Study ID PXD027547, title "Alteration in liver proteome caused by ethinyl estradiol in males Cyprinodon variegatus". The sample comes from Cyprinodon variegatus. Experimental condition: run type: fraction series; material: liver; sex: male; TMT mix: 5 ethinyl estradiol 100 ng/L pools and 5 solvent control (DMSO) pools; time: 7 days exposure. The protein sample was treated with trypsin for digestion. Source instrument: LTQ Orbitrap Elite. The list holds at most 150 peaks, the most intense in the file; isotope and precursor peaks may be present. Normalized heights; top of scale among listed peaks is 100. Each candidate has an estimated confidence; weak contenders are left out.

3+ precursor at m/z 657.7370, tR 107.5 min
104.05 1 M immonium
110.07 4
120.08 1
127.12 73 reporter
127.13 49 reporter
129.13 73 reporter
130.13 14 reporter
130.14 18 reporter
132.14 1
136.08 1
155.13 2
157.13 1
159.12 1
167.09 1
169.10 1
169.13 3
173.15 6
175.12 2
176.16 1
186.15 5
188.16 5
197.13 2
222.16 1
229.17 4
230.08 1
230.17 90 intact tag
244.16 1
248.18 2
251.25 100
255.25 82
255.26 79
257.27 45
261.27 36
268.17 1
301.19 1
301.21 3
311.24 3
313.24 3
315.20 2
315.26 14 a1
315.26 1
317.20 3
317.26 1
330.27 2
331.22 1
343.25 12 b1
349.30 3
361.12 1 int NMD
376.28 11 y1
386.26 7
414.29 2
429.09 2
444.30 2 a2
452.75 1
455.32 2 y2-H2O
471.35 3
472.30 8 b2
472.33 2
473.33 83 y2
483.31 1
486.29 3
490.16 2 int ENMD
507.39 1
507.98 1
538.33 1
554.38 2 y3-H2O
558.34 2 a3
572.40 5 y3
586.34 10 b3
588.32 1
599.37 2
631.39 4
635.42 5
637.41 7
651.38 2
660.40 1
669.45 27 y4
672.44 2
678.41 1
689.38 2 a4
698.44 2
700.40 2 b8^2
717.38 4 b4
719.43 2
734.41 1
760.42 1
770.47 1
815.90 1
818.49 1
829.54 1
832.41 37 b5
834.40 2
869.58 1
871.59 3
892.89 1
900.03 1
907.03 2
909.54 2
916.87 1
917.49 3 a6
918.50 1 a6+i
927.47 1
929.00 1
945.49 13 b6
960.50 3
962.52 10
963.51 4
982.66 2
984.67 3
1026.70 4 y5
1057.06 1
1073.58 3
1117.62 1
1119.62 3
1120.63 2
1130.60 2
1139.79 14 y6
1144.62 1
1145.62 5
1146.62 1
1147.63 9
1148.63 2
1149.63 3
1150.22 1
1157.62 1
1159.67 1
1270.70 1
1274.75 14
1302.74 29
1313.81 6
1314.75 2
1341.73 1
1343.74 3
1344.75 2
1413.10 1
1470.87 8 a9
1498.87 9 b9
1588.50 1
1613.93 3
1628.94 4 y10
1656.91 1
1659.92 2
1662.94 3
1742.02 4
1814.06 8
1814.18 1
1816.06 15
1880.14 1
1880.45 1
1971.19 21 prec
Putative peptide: (tmt)-IENMDLK(tmt)PVPK(tmt) - confident, 99%
PTMs: a TMT 6/10/11-plex tag on the N-terminus, a TMT 6/10/11-plex tag on K7 and a TMT 6/10/11-plex tag on K11
Calculated mass: 1970.1843 Da
Precursor error: +2.5 ppm
Share of listed intensity explained: 49%
Bond coverage: 10 of 10
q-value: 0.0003
Species: Cyprinodon variegatus
Measured neutral mass: 1970.189 Da
Stretches of unproven order: none